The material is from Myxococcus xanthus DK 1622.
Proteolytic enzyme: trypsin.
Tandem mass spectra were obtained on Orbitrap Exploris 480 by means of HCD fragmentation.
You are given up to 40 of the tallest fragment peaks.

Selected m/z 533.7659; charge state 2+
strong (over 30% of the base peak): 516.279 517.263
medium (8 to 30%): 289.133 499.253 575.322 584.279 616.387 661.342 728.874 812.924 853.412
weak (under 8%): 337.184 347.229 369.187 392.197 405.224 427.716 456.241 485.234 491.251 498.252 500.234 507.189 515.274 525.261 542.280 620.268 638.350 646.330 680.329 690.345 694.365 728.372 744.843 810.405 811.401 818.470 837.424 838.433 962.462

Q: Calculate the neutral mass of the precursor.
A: First m/z − 1.00728, then × 2: 1065.517 Da.

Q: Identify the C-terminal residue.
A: K = lysine.

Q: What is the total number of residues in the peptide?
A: Peptide length = 9 residues.

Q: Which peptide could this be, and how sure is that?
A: NVYDPMISK (prob. 0.99)

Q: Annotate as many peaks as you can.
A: 347.229 is y3, 575.322 is y5, 690.345 is y6, 853.412 is y7, 525.261 is p-NH3²⁺

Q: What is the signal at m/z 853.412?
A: m/z 853.412 is identified as y7, representing the last 7 residues (YDPMISK), charge 1+.